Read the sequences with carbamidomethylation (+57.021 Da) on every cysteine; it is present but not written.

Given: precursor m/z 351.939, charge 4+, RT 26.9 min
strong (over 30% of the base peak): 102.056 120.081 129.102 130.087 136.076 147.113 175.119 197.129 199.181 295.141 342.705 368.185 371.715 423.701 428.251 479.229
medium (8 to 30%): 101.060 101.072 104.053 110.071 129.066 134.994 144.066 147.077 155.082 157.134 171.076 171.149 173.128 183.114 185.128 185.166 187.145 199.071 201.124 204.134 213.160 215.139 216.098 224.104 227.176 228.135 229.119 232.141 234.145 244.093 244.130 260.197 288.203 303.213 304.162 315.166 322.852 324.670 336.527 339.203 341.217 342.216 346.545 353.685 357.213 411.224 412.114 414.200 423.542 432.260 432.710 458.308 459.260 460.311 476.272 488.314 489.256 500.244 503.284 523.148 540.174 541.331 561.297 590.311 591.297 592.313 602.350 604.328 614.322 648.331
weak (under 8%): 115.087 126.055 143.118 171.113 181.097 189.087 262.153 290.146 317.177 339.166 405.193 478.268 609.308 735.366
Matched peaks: y1-H2O (129.102); y7-H2O(2+) (423.701); b4 (428.251); y1 (147.113); y6(2+) (368.185); E immonium (102.056); y1-NH3 (130.087); y7(2+) (432.710); y5(2+) (324.670); b3-H2O (339.203); y3 (432.260); y5 (648.331); y2 (303.213); y4 (561.297); b3 (357.213); b2 (244.130); b4-NH3 (411.224); y8(2+) (489.256); b5 (541.331); y6 (735.366)
Candidate sequences:
1. DKLAIESSEERK, probability 99%
Modifications: none
Matched intensity: 35%
Bond coverage: 10 of 11
Order not shown by the fragments: D1-K2

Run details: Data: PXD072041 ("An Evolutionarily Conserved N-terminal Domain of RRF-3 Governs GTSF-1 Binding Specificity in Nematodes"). The study covers Caenorhabditis briggsae and Pristionchus pacificus. The study tests whether the nematode GTSF-1 binds the RNA-dependent RNA polymerase RRF-3, rather than PIWI, across nematode species, and maps the binding domain. Immunoprecipitation with mass spectrometry of GTSF-1 from gravid adult lysates of C. briggsae and P. pacificus was compared with rabbit IgG control pull-downs or gtsf-1 deletion animals, with 4 biological replicates. Recorded for this sample: material: whole animals (gravid adults); genotype: wild type; treatment: IgG control (rabbit IgG); time: adult; extract: immunoprecipitation. Digested with trypsin. Note that the data were acquired on Q Exactive Plus with HCD fragmentation.